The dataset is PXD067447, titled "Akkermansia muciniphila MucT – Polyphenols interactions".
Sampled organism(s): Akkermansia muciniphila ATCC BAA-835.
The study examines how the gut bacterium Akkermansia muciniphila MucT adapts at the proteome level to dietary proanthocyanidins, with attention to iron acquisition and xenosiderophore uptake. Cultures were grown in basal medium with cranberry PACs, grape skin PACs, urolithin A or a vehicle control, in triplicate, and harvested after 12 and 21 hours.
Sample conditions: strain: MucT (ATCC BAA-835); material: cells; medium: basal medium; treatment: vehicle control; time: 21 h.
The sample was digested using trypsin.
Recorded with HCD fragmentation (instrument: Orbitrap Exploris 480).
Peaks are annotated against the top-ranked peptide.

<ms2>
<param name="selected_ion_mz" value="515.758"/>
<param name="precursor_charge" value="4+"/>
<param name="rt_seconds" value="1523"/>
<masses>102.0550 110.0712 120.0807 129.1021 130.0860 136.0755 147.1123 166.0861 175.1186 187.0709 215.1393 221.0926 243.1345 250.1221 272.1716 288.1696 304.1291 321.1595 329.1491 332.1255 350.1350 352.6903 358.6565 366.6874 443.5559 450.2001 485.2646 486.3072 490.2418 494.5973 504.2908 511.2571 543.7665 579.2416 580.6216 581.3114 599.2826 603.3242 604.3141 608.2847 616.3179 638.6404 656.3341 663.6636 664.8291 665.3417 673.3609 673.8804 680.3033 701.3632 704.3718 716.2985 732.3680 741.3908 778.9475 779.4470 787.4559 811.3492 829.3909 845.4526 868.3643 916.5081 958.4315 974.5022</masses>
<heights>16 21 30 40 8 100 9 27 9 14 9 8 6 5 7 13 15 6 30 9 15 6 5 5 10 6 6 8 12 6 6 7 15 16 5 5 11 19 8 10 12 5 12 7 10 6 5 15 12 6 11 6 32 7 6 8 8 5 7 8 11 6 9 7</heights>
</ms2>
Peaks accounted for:
147.1123: y1 +K
250.1221: y2 +C
321.1595: y3 +A
450.2001: y4 +E
579.2416: y5 +E
716.2985: y6 +H
358.6565: y6(2+)
829.3909: y7 +L
958.4315: y8 +E
543.7665: y9(2+) +K
608.2847: y10(2+) +E
664.8291: y11(2+) +L
443.5559: y11(3+)
663.6636: y16(3+)
490.2418: b4
603.3242: b5 +L
732.3680: b6 +E
366.6874: b6(2+)
845.4526: b7 +L
974.5022: b8 +E
616.3179: b10(2+) +KE
741.3908: b12(2+) +LH
494.5973: b12(3+)
580.6216: b14(3+) +EE
638.6404: b16(3+) +AC
129.1021: y1-H2O
130.0860: y1-NH3
304.1291: y3-NH3
599.2826: y10-H2O(2+)
704.3718: a6
511.2571: p-H2O(4+)
215.1393: LE-CO internal
243.1345: LE internal
485.2646: LELE internal
102.0550: imm(E)
110.0712: imm(H)
120.0807: imm(F)
Likeliest peptide: AFRDLELEKELHEEACK - very strong, 99%
Mods: none | Chemical formula: C89H142N24O30S | Explained intensity: 53% | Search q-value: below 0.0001 | Organism: Akkermansia muciniphila | Observed mass: 2059.003 Da